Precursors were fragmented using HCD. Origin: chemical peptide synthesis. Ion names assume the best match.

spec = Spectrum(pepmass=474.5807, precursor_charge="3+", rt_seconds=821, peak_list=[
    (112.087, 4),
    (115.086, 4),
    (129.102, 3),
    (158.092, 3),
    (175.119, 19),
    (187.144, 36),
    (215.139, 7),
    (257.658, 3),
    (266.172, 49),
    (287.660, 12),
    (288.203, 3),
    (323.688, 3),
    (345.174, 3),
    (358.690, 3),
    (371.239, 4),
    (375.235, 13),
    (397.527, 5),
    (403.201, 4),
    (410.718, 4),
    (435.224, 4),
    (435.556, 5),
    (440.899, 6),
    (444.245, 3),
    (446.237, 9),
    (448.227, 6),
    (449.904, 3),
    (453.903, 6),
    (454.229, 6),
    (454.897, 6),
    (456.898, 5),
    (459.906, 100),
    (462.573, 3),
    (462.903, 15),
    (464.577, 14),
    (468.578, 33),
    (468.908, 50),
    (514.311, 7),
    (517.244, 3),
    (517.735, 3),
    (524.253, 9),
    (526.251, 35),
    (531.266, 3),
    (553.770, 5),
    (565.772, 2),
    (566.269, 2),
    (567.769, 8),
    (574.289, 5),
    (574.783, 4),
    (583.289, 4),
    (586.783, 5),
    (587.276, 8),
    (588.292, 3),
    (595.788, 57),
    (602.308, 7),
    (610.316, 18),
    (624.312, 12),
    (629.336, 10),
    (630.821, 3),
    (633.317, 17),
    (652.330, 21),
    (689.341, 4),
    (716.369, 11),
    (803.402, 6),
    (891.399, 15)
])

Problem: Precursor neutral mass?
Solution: In daltons, 1420.720, from (m/z − 1.00728) × 3.

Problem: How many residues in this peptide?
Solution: 12 residues long.

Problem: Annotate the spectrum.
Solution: 595.79 -> y10-NH3²⁺; 468.91 -> p-NH3³⁺; 266.17 -> y4²⁺; 187.14 -> a2; 526.25 -> y9²⁺; 468.58 -> p-H2O³⁺; 652.33 -> y11-NH3²⁺; 175.12 -> y1; 891.40 -> b8; 375.24 -> y3; 624.31 -> b11²⁺; 716.37 -> y6-NH3; 629.34 -> y5-NH3; 446.24 -> y8²⁺; 524.25 -> b9²⁺; 567.77 -> b10²⁺; 602.31 -> b5; 514.31 -> y4-NH3; 215.14 -> b2; 440.90 -> y11³⁺; 803.40 -> y7-NH3; 403.20 -> y10³⁺; 371.24 -> b3; 689.34 -> b6; 112.09 -> immonium R-NH3; 410.72 -> y7²⁺; 345.17 -> b6²⁺; 358.69 -> y6-NH3²⁺; 517.74 -> y9-NH3²⁺; 158.09 -> y1-NH3; 288.20 -> y2; 323.69 -> y5²⁺; 517.24 -> y9-H2O²⁺; 257.66 -> y4-NH3²⁺; 531.27 -> b4

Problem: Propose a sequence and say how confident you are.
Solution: TLRC[Carbamidomethyl]ASSDRSLR, probability 99%